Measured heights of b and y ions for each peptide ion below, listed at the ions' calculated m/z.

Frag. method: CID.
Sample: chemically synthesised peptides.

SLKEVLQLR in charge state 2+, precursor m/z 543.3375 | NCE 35
- 175.119 [6] [y(1)]
- 201.123 [6] [b(2)]
- 265.176 [1] [y(4)(2+)]
- 279.168 [1] [b(5)(2+)]
- 288.203 [8] [y(2)]
- 329.218 [7] [b(3)]
- 379.232 [3] [y(6)(2+)]
- 416.262 [21] [y(3)]
- 443.279 [89] [y(7)(2+)]
- 456.282 [2] [b(8)(2+)]
- 458.261 [24] [b(4)]
- 529.346 [43] [y(4)]
- 557.329 [13] [b(5)]
- 628.414 [53] [y(5)]
- 670.413 [17] [b(6)]
- 757.457 [100] [y(6)]
- 798.472 [6] [b(7)]
- 885.552 [18] [y(7)]
- 911.556 [6] [b(8)]
- 998.636 [1] [y(8)]

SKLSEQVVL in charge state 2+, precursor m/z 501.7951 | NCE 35
- 216.134 [16] [b(2)]
- 231.170 [12] [y(2)]
- 273.150 [1] [b(5)(2+)]
- 329.218 [3] [b(3)]
- 330.239 [3] [y(3)]
- 337.179 [1] [b(6)(2+)]
- 386.714 [20] [b(7)(2+)]
- 416.250 [3] [b(4)]
- 436.248 [100] [b(8)(2+)]
- 458.279 [6] [y(8)(2+)]
- 458.297 [6] [y(4)]
- 545.293 [6] [b(5)]
- 587.340 [2] [y(5)]
- 673.352 [7] [b(6)]
- 674.372 [3] [y(6)]
- 772.420 [39] [b(7)]
- 787.456 [5] [y(7)]
- 871.488 [56] [b(8)]
- 915.551 [1] [y(8)]

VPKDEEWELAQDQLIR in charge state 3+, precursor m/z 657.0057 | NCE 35
- 197.128 [1] [b(2)]
- 201.147 [1] [y(3)(2+)]
- 265.176 [1] [y(4)(2+)]
- 285.150 [1] [b(5)(2+)]
- 288.203 [22] [y(2)]
- 322.690 [1] [y(5)(2+)]
- 325.223 [1] [b(3)]
- 386.719 [13] [y(6)(2+)]
- 401.287 [18] [y(3)]
- 422.238 [1] [y(7)(2+)]
- 440.250 [2] [b(4)]
- 442.711 [7] [b(7)(2+)]
- 478.780 [25] [y(8)(2+)]
- 529.346 [24] [y(4)]
- 569.293 [5] [b(5)]
- 599.293 [46] [b(10)(2+)]
- 636.341 [6] [y(10)(2+)]
- 644.373 [44] [y(5)]
- 663.322 [12] [b(11)(2+)]
- 698.336 [8] [b(6)]
- 720.836 [42] [b(12)(2+)]
- 765.383 [1] [y(12)(2+)]
- 772.431 [100] [y(6)]
- 784.865 [15] [b(13)(2+)]
- 822.897 [1] [y(13)(2+)]
- 841.407 [47] [b(14)(2+)]
- 843.468 [64] [y(7)]
- 884.415 [21] [b(7)]
- 886.944 [4] [y(14)(2+)]
- 897.949 [100] [b(15)(2+)]
- 935.471 [12] [y(15)(2+)]
- 956.552 [22] [y(8)]
- 1013.457 [27] [b(8)]
- 1085.595 [6] [y(9)]
- 1126.542 [14] [b(9)]
- 1197.579 [9] [b(10)]
- 1271.674 [1] [y(10)]
- 1325.637 [1] [b(11)]
- 1400.717 [1] [y(11)]
- 1440.664 [1] [b(12)]
- 1681.807 [1] [b(14)]

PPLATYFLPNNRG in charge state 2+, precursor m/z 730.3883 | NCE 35
- 232.140 [1] [y(2)]
- 308.197 [10] [b(3)]
- 335.685 [1] [y(6)(2+)]
- 346.183 [1] [y(3)]
- 379.234 [23] [b(4)]
- 409.219 [1] [y(7)(2+)]
- 460.226 [3] [y(4)]
- 480.282 [9] [b(5)]
- 541.275 [7] [y(9)(2+)]
- 557.279 [100] [y(5)]
- 576.793 [1] [y(10)(2+)]
- 633.336 [3] [y(11)(2+)]
- 643.345 [11] [b(6)]
- 670.363 [45] [y(6)]
- 681.862 [22] [y(12)(2+)]
- 692.872 [18] [b(12)(2+)]
- 790.413 [13] [b(7)]
- 817.432 [65] [y(7)]
- 903.497 [32] [b(8)]
- 980.495 [49] [y(8)]
- 1000.550 [2] [b(9)]
- 1081.542 [47] [y(9)]
- 1114.593 [1] [b(10)]
- 1152.580 [33] [y(10)]
- 1228.636 [1] [b(11)]
- 1265.664 [15] [y(11)]
- 1362.716 [10] [y(12)]

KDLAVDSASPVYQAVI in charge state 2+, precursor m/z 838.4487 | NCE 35
- 244.129 [1] [b(2)]
- 302.207 [1] [y(3)]
- 357.213 [1] [b(3)]
- 428.250 [3] [b(4)]
- 430.266 [2] [y(4)]
- 444.227 [1] [b(9)(2+)]
- 492.753 [1] [b(10)(2+)]
- 527.319 [14] [b(5)]
- 542.288 [1] [b(11)(2+)]
- 593.329 [4] [y(5)]
- 642.346 [9] [b(6)]
- 687.849 [9] [b(13)(2+)]
- 692.398 [1] [y(6)]
- 723.367 [100] [b(14)(2+)]
- 729.378 [6] [b(7)]
- 772.901 [90] [b(15)(2+)]
- 789.451 [24] [y(7)]
- 800.415 [22] [b(8)]
- 876.483 [13] [y(8)]
- 887.447 [33] [b(9)]
- 947.520 [2] [y(9)]
- 984.500 [1] [b(10)]
- 1034.552 [4] [y(10)]
- 1083.568 [15] [b(11)]
- 1149.579 [9] [y(11)]
- 1246.631 [10] [b(12)]
- 1248.647 [3] [y(12)]
- 1319.684 [1] [y(13)]
- 1374.690 [7] [b(13)]
- 1432.768 [1] [y(14)]
- 1445.727 [6] [b(14)]
- 1544.796 [1] [b(15)]
- 1547.795 [1] [y(15)]

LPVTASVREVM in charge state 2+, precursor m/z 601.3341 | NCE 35
- 211.144 [7] [b(2)]
- 249.127 [2] [y(2)]
- 310.213 [7] [b(3)]
- 317.173 [1] [y(5)(2+)]
- 378.169 [2] [y(3)]
- 396.208 [1] [y(7)(2+)]
- 411.260 [4] [b(4)]
- 412.753 [2] [b(8)(2+)]
- 477.274 [12] [b(9)(2+)]
- 482.297 [7] [b(5)]
- 496.266 [3] [y(9)(2+)]
- 526.809 [62] [b(10)(2+)]
- 534.270 [8] [y(4)]
- 544.792 [29] [y(10)(2+)]
- 569.329 [100] [b(6)]
- 633.339 [8] [y(5)]
- 668.398 [1] [b(7)]
- 720.371 [25] [y(6)]
- 791.408 [18] [y(7)]
- 824.499 [3] [b(8)]
- 892.456 [29] [y(8)]
- 953.541 [7] [b(9)]
- 991.524 [14] [y(9)]
- 1052.610 [9] [b(10)]
- 1088.577 [3] [y(10)]

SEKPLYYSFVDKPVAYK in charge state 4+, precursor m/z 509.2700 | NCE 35
- 147.113 [1] [y(1)]
- 173.092 [1] [b(3)(2+)]
- 191.110 [1] [y(3)(2+)]
- 217.082 [6] [b(2)]
- 221.618 [1] [b(4)(2+)]
- 274.157 [1] [y(7)(3+)]
- 278.160 [2] [b(5)(2+)]
- 289.171 [5] [y(5)(2+)]
- 307.180 [1] [y(8)(3+)]
- 310.176 [1] [y(2)]
- 345.177 [2] [b(3)]
- 353.218 [3] [y(6)(2+)]
- 356.203 [5] [y(9)(3+)]
- 359.692 [16] [b(6)(2+)]
- 381.213 [3] [y(3)]
- 385.213 [11] [y(10)(3+)]
- 410.732 [7] [y(7)(2+)]
- 439.568 [35] [y(11)(3+)]
- 441.224 [18] [b(7)(2+)]
- 442.230 [2] [b(4)]
- 460.266 [40] [y(8)(2+)]
- 480.282 [3] [y(4)]
- 484.740 [13] [b(8)(2+)]
- 493.922 [20] [y(12)(3+)]
- 531.617 [1] [y(13)(3+)]
- 533.800 [44] [y(9)(2+)]
- 551.956 [1] [b(14)(3+)]
- 555.314 [16] [b(5)]
- 558.274 [4] [b(9)(2+)]
- 563.968 [2] [y(14)(3+)]
- 575.635 [1] [b(15)(3+)]
- 577.316 [99] [y(10)(2+)]
- 577.334 [99] [y(5)]
- 606.666 [8] [y(15)(3+)]
- 629.989 [1] [b(16)(3+)]
- 658.848 [100] [y(11)(2+)]
- 665.322 [3] [b(11)(2+)]
- 705.429 [1] [y(6)]
- 718.377 [28] [b(6)]
- 729.369 [2] [b(12)(2+)]
- 740.380 [16] [y(12)(2+)]
- 820.456 [2] [y(7)]
- 827.430 [1] [b(14)(2+)]
- 845.448 [1] [y(14)(2+)]
- 862.948 [1] [b(15)(2+)]
- 881.440 [7] [b(7)]
- 919.525 [1] [y(8)]
- 968.472 [2] [b(8)]
- 1115.541 [1] [b(9)]
- 1153.625 [1] [y(10)]
- 1329.636 [1] [b(11)]

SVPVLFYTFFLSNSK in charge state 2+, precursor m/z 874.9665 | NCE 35
- 284.160 [1] [b(3)]
- 348.188 [10] [y(3)]
- 383.229 [1] [b(4)]
- 435.220 [13] [y(4)]
- 472.248 [1] [y(8)(2+)]
- 496.313 [3] [b(5)]
- 548.304 [6] [y(5)]
- 627.314 [1] [y(10)(2+)]
- 643.381 [2] [b(6)]
- 683.856 [1] [y(11)(2+)]
- 695.372 [10] [y(6)]
- 733.390 [1] [y(12)(2+)]
- 781.916 [100] [y(13)(2+)]
- 806.445 [2] [b(7)]
- 831.451 [1] [y(14)(2+)]
- 842.441 [13] [y(7)]
- 907.492 [2] [b(8)]
- 943.488 [9] [y(8)]
- 1054.561 [6] [b(9)]
- 1106.552 [9] [y(9)]
- 1201.629 [2] [b(10)]
- 1253.620 [12] [y(10)]
- 1314.713 [3] [b(11)]
- 1366.704 [4] [y(11)]
- 1401.745 [5] [b(12)]
- 1465.773 [1] [y(12)]
- 1515.788 [1] [b(13)]
- 1562.825 [2] [y(13)]
- 1602.820 [1] [b(14)]

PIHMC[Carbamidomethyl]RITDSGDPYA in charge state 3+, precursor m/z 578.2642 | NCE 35
- 211.144 [1] [b(2)]
- 240.125 [1] [b(4)(2+)]
- 253.118 [1] [y(2)]
- 320.141 [1] [b(5)(2+)]
- 348.203 [1] [b(3)]
- 350.171 [7] [y(3)]
- 398.191 [1] [b(6)(2+)]
- 454.733 [1] [b(7)(2+)]
- 465.198 [1] [y(4)]
- 479.243 [1] [b(4)]
- 505.257 [1] [b(8)(2+)]
- 522.219 [1] [y(5)]
- 547.759 [1] [y(10)(2+)]
- 562.771 [2] [b(9)(2+)]
- 609.251 [1] [y(6)]
- 627.775 [1] [y(11)(2+)]
- 634.797 [1] [b(11)(2+)]
- 639.274 [1] [b(5)]
- 692.311 [50] [b(12)(2+)]
- 693.295 [10] [y(12)(2+)]
- 724.278 [1] [y(7)]
- 740.837 [100] [b(13)(2+)]
- 761.824 [1] [y(13)(2+)]
- 795.375 [1] [b(6)]
- 818.366 [1] [y(14)(2+)]
- 822.369 [69] [b(14)(2+)]
- 825.326 [1] [y(8)]
- 908.459 [1] [b(7)]
- 938.410 [1] [y(9)]
- 1009.507 [1] [b(8)]
- 1124.534 [1] [b(9)]
- 1268.587 [1] [b(11)]
- 1383.614 [1] [b(12)]
- 1385.582 [1] [y(12)]

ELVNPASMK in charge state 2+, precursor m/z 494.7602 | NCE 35
- 147.113 [1] [y(1)]
- 243.134 [4] [b(2)]
- 267.141 [1] [y(5)(2+)]
- 278.153 [3] [y(2)]
- 324.163 [28] [y(6)(2+)]
- 342.202 [2] [b(3)]
- 365.185 [16] [y(3)]
- 373.697 [14] [y(7)(2+)]
- 430.239 [1] [y(8)(2+)]
- 436.222 [2] [y(4)]
- 456.245 [1] [b(4)]
- 533.275 [100] [y(5)]
- 624.335 [1] [b(6)]
- 647.318 [47] [y(6)]
- 711.367 [2] [b(7)]
- 746.387 [15] [y(7)]
- 842.408 [1] [b(8)]
- 859.471 [1] [y(8)]